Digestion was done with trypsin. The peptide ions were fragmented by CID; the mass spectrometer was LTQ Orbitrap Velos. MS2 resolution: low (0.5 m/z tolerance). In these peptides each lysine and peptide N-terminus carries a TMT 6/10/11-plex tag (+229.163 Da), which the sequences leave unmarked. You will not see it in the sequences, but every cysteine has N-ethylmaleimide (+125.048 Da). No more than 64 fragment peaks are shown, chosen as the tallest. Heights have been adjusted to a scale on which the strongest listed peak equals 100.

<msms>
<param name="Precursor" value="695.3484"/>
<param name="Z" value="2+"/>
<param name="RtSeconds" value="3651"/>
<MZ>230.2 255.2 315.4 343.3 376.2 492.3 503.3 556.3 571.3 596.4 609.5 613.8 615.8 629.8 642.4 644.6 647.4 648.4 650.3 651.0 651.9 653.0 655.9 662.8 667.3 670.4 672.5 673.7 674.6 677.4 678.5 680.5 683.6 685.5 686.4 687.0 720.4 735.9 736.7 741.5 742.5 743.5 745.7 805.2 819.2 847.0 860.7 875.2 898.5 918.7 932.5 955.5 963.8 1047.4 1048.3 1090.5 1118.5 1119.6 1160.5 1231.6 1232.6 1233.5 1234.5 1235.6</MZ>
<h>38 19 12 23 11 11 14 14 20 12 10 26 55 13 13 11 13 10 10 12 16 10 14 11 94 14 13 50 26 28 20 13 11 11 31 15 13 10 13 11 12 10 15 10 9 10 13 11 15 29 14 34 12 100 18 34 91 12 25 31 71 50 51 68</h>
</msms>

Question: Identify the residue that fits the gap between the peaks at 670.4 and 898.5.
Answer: Between the peaks lies a gap of 228.1, matching cysteine (C) with N-ethylmaleimide, for which the residue mass is 228.1.

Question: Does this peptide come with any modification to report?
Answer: No, there is none to report.

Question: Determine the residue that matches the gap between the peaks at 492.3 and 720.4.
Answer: The peaks are 228.1 apart, matching cysteine (C) with N-ethylmaleimide with residue mass 228.1.

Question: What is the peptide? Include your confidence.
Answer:
1) ICVCGYPR, 99%

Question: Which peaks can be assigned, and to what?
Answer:
492.3: y4
720.4: y5
1047.4: y7
343.3: b1
571.3: b2
670.4: b3
898.5: b4
955.5: b5
1118.5: b6
642.4: a3
686.4: prec-H2O²⁺
1048.3: y7 M+1
1119.6: b6 M+1

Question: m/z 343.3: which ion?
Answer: The annotation at m/z 343.3 is b1, which stands for the first residue (I), charge 1+.